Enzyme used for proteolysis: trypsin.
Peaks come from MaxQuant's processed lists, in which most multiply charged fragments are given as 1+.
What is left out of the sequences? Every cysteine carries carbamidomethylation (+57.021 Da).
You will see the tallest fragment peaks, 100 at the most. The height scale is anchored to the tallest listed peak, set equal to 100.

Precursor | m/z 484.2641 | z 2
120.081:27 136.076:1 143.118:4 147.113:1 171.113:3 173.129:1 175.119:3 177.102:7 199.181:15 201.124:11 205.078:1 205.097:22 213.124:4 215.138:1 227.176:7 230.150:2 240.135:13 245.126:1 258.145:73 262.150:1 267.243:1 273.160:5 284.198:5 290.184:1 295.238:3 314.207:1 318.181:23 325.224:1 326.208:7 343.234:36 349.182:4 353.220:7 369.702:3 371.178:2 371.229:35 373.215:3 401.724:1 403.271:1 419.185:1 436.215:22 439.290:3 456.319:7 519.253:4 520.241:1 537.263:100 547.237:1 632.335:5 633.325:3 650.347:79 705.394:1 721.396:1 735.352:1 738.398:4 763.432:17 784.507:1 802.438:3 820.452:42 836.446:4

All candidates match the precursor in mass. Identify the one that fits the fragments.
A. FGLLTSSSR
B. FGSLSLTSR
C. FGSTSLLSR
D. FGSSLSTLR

Option: A; peptide: FGLLTSSSR. Count the b and y ions that match: 10 for A, 5 for B, 5 for C and 4 for D.

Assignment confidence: high, 99%
Assigned peaks:
mz,ion
175.119,y1
262.150,y2
349.182,y3
436.215,y4
537.263,y5
650.347,y6
763.432,y7
820.452,y8
205.097,b2
318.181,b3
245.126,y2-NH3
419.185,y4-NH3
519.253,y5-H2O
520.241,y5-NH3
632.335,y6-H2O
633.325,y6-NH3
373.215,y7-H2O++
802.438,y8-H2O
401.724,y8-H2O++
177.102,a2
290.184,a3
143.118,internal GL-CO
171.113,internal GL
199.181,internal LL-CO
215.138,internal LT
227.176,internal LL
284.198,internal GLL
120.081,imm. F